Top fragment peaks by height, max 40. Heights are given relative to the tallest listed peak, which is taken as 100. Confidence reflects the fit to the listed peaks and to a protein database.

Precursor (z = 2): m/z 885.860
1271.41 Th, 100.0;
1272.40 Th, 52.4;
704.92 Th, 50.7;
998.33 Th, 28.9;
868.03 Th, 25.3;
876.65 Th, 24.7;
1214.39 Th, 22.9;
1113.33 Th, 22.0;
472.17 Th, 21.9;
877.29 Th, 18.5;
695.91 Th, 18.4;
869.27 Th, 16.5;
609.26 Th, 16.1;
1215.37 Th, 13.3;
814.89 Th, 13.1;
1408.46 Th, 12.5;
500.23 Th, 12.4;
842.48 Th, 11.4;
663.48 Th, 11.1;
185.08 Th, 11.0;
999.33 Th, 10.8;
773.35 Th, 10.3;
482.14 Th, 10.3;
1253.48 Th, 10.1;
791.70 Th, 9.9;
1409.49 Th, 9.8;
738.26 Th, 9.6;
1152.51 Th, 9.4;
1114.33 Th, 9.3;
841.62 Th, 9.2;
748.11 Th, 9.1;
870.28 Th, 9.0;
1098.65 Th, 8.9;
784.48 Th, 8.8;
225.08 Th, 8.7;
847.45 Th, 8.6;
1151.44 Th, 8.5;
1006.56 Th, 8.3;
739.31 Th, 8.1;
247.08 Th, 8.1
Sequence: STSSHGTDEMESSSYR[Label:13C(6)15N(4)]
ID confidence: near certain
Molecular formula: C62[13C]6H105N17[15N]4O32S
Monoisotopic mass: 1769.7038 Da
Protein: PHD finger protein 6 (PHF6, Q8IWS0)
Protein's organism: Homo sapiens
Neutral mass: 1769.705 Da
Stretches of unproven order: S12-Y15
What each peak is: y1 (185.08), a5 (472.17), b5-H2O (482.14), b5 (500.23), y5 (609.26), y12(2+) (704.92), y6 (738.26), b8 (773.35), y14(2+) (791.70), y15(2+) (842.48), y7 (869.27), y7 isotope (870.28), precursor-H2O(2+) (876.65), y8 (998.33), y8 isotope (999.33), y9 (1113.33), y9 isotope (1114.33), y10 (1214.39), y10 isotope (1215.37), y11-H2O (1253.48), y11 (1271.41), y11 isotope (1272.40), y12 (1408.46), y12 isotope (1409.49)

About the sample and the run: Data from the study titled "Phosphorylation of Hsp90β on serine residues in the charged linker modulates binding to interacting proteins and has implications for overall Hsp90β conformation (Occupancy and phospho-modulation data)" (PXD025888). Taxonomy: Homo sapiens. Instrument of acquisition: Orbitrap Fusion. Fragment masses are of low resolution, good to about 0.5 m/z.